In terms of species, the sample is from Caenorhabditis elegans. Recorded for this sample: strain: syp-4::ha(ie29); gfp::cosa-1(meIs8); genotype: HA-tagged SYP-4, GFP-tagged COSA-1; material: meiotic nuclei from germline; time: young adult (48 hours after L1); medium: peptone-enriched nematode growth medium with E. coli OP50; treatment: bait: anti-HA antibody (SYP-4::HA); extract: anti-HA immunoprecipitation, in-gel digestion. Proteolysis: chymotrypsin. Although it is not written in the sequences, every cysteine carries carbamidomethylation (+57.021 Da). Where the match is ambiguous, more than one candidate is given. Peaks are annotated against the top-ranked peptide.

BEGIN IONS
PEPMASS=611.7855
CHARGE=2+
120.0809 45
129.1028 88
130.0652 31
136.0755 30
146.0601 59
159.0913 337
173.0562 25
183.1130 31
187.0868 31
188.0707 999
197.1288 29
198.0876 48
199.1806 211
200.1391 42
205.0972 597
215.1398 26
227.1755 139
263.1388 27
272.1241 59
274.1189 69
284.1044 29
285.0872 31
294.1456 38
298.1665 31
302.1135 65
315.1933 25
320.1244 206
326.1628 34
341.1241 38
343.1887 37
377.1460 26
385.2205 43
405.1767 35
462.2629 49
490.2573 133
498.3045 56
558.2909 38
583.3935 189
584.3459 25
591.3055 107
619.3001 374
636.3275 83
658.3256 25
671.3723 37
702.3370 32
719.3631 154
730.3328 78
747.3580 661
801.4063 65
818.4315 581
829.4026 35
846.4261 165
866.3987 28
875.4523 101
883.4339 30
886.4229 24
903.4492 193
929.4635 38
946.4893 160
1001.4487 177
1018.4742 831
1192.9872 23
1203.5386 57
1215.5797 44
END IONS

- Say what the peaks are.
  Imm-F: 120.08
Imm-W: 159.09
int(GD): 173.06
y1-18: 187.09
y1: 205.10
int(VGD): 272.12
y2-18: 302.11
a2: 315.19
y2: 320.12
b2-17: 326.16
b2: 343.19
y3: 377.15
int(FEQ): 405.18
a3: 462.26
b3: 490.26
a4: 591.31
b4: 619.30
a5: 719.36
b5-17: 730.33
b5: 747.36
a6: 818.43
b6-17: 829.40
b6: 846.43
a7: 875.45
b7-17: 886.42
b7: 903.45
b8-17: 1001.45
b8: 1018.47

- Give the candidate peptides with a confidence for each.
  RWFEQVGDW
Probability: 99%
Alternative assignments: none in contention

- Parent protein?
  Prostaglandin E synthase 2 (pges-2, Q21925), residues 221 to 229.